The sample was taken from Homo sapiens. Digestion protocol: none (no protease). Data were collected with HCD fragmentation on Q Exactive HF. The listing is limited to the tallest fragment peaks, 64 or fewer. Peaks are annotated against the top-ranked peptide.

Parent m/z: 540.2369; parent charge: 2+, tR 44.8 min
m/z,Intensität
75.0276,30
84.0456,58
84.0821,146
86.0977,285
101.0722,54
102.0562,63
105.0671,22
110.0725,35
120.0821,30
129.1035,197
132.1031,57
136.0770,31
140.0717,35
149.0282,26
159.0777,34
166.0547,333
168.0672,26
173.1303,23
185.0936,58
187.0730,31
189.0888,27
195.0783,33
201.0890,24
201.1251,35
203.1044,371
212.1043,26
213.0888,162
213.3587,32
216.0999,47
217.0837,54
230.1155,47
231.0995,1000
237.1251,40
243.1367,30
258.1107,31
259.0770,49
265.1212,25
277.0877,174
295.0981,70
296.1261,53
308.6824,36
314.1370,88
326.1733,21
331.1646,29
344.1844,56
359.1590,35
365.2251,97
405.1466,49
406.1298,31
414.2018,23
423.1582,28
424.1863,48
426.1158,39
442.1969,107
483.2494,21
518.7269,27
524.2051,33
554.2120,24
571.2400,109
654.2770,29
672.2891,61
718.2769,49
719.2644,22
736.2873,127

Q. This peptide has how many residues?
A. It has 9 residues.

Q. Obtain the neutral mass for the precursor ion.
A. 1078.459 Da, where the mass equals 2 times (m/z − 1.00728).

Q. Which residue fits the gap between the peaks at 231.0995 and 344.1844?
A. It works out to 113.0849, which fits leucine or isoleucine (L/I) (residue mass 113.0841).

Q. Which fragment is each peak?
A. b2 = 231.0995 | a2 = 203.1044 | y1 = 166.0547 | imm L/I = 86.0977 | y2-18 = 277.0877 | b2-18 = 213.0888 | y6 = 736.2873 | int(PDTQE) = 571.2400 | int(PDTQ) = 442.1969 | int(PDT) = 314.1370 | y2 = 295.0981 | imm E = 102.0562 | y6-64 = 672.2891 | imm E-18 = 84.0456 | b3 = 344.1844 | imm Q = 101.0722 | int(DT) = 217.0837 | int(PDT-18) = 296.1261 | y6-18 = 718.2769 | y3-18 = 405.1466 | int(TQ) = 230.1155 | y3-64 = 359.1590 | y4 = 524.2051 | y3-17 = 406.1298 | int(QE) = 258.1107 | int(EI) = 243.1367 | y3 = 423.1582 | int(DT-28) = 189.0888 | int(TQ-18) = 212.1043 | y6-17 = 719.2644 | b3-18 = 326.1733

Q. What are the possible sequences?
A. TEIPDTQEM(ox) (very strong)

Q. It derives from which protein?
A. Cap-specific mRNA (nucleoside-2'-O-)-methyltransferase 1 (CMTR1, Q8N1G2), residues 163 to 171.